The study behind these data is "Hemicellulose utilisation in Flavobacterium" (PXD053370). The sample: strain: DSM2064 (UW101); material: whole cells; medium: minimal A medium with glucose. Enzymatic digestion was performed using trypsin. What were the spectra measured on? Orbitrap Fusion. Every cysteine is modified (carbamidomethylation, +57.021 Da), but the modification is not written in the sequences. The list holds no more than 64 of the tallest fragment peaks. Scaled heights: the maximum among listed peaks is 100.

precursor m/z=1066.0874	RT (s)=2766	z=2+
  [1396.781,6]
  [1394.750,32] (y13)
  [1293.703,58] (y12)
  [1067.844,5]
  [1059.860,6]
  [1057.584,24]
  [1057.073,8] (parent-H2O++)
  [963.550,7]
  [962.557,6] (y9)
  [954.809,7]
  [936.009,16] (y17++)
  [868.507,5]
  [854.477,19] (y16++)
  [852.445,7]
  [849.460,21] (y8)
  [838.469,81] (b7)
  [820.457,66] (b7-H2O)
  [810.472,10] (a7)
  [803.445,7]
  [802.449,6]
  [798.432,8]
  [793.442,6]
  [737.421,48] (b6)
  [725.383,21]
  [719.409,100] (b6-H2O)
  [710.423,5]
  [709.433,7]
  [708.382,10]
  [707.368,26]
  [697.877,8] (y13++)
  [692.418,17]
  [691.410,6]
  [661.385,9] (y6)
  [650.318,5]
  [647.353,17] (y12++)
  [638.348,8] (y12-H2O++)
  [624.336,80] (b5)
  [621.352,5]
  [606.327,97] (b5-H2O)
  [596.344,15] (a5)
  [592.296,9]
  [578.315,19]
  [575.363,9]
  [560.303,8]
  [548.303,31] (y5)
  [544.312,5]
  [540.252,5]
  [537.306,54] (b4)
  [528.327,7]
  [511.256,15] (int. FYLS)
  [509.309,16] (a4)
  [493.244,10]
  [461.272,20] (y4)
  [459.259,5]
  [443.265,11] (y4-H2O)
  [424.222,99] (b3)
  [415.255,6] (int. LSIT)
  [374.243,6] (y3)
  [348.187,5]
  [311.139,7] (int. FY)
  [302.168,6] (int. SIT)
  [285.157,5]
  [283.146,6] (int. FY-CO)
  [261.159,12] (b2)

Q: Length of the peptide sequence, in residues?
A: It has 19 residues.

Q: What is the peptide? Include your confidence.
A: LFYLSITPSFISTISSNIK
Match confidence: 0.99

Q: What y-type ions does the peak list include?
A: y3, y4, y5, y6, y8, y9, y12, y13, y16 and y17.

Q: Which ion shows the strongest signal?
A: The m/z 719.409 peak is b6-H2O, meaning the first 6 residues (LFYLSI), charge 1+ after loss of water.